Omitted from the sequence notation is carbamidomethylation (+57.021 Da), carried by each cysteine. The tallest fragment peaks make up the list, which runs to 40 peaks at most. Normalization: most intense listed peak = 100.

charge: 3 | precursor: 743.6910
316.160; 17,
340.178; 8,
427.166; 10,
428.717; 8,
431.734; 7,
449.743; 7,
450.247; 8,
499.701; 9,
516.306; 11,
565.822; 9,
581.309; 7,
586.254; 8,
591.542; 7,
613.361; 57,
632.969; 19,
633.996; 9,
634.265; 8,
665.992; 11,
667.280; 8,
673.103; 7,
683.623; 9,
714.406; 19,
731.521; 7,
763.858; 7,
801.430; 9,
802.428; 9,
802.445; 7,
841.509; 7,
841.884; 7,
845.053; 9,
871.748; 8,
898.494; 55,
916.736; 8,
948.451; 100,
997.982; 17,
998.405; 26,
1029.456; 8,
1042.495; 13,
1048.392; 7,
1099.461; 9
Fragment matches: y4 516.306; y5 +P 613.361; y6 +T 714.406; y7 +S 801.430; y8 +P 898.494; y8^2 449.743; y17^2 948.451; y18^2 +V 997.982; y15-NH3^2 841.884; b3-H2O 316.160
Call: FSVPVQHFCGGDPSTPIEVR
Probability correct: 90%
Formula: C99H149N27O30S | Explained intensity: 52% | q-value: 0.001

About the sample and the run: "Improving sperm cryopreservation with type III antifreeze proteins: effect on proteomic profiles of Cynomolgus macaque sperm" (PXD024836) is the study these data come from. Recorded for this sample: organism: Macaca fascicularis; material: sperm. The peptides result from digestion with trypsin. Instrument: timsTOF Pro.